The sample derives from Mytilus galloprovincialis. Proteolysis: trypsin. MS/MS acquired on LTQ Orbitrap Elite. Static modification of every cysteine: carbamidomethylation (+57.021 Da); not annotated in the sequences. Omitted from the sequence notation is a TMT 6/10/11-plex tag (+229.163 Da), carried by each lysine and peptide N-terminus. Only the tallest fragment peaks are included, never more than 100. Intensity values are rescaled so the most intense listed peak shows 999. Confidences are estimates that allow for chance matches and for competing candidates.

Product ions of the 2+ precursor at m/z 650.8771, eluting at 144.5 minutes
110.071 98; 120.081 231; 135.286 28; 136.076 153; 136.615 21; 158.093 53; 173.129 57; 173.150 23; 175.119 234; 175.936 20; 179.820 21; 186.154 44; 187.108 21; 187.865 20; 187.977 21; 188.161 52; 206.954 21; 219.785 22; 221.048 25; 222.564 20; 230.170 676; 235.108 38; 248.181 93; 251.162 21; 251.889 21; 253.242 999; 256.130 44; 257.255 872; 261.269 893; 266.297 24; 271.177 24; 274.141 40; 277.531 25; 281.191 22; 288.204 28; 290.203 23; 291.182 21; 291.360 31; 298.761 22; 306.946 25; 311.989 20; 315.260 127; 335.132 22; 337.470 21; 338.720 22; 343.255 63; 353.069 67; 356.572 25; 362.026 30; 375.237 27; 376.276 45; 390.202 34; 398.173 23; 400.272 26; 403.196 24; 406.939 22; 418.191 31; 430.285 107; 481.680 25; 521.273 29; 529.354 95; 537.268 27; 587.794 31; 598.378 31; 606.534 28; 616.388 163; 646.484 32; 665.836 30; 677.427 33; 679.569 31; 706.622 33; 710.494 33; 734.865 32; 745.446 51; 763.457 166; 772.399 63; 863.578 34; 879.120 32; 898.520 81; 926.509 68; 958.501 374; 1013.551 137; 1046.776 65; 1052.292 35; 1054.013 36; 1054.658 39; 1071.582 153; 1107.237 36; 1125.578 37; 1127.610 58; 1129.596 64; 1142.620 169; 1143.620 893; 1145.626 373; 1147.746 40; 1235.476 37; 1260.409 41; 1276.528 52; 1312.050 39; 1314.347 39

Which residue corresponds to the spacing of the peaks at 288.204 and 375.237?
The gap amounts to 87.033; the matching residue is serine (S) at residue mass 87.032.

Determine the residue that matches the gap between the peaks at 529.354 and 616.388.
The spacing of 87.034 matches serine (S), whose residue mass is 87.032.

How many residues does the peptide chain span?
The peptide has 9 residues.

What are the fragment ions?
175.119: y1 +R, 288.204: y2 +I, 375.237: y3 +S, 772.399: y6 +SFY, 958.501: y8 +SV, 343.255: b1 +I, 430.285: b2 +S, 529.354: b3 +V, 616.388: b4 +S, 763.457: b5 +F, 1013.551: b7 +YS, 158.093: y1-NH3, 271.177: y2-NH3, 521.273: y4-NH3, 598.378: b4-H2O, 745.446: b5-H2O, 315.260: a1, 256.130: internal SVS-H2O, 274.141: internal SVS, 398.173: internal SFY, 120.081: Imm-F, 136.076: Imm-Y, 230.170: whole tag

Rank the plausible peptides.
ISVSFYSIR (almost certain)

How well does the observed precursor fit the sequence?
The mass error is +0.5 ppm, as the calculated m/z is 650.8768.